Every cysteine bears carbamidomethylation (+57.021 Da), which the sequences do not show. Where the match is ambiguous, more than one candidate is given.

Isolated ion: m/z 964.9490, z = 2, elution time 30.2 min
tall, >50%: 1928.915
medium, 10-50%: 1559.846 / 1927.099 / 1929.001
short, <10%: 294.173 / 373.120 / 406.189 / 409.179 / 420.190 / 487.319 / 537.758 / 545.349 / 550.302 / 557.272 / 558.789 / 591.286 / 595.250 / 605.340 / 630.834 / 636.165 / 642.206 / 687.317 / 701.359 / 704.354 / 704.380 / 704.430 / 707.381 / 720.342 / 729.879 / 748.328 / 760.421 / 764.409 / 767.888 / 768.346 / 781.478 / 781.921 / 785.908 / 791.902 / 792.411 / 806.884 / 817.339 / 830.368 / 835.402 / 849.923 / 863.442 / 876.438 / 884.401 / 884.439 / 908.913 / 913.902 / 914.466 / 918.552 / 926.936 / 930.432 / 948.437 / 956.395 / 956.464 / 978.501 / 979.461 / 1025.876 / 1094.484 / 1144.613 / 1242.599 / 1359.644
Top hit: IAGCLGDQHAAMLGQACR (0.60)
Fragment annotation: 704.354: y6, 406.189: y3, 687.317: b7, 835.402: y7, 1242.599: y11

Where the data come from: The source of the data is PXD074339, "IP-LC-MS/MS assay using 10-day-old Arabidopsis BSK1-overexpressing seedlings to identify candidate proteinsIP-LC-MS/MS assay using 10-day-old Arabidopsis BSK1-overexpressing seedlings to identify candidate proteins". Sample source (organism): Arabidopsis thaliana. Recorded for this sample: material: seedlings; time: 10 days; extract: anti-GFP immunoprecipitation. The enzyme used for digestion was trypsin. Mass spectrometer: timsTOF Pro. Fragmentation method: CID.